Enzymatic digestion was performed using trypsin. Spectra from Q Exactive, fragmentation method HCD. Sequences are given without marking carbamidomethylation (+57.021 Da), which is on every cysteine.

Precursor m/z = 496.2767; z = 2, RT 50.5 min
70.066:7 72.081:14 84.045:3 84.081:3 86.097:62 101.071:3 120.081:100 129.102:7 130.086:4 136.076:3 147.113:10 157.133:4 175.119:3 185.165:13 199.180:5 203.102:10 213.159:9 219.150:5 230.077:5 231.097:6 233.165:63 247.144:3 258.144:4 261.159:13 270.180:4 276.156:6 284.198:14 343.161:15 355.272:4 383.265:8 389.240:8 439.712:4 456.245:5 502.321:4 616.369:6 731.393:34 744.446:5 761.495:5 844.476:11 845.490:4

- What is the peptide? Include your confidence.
  FLDNLLEK
Reliability: almost certain

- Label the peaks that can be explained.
  84.045 imm E-H2O, 84.081 imm K-NH3, 86.097 imm L/I, 120.081 imm F, 129.102 y1-H2O, 130.086 y1-NH3, 147.113 y1, 230.077 DN internal, 233.165 a2, 258.144 y2-H2O, 261.159 b2, 276.156 y2, 343.161 LDN internal, 389.240 y3, 456.245 LDNL internal, 502.321 y4, 616.369 y5, 731.393 y6, 844.476 y7

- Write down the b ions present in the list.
  b2.

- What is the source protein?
  NodB homology domain-containing protein (PSYICH_LOCUS74, A0A9P0CCV0), residues 294 to 301 (not unique: other genes encoding it, 1).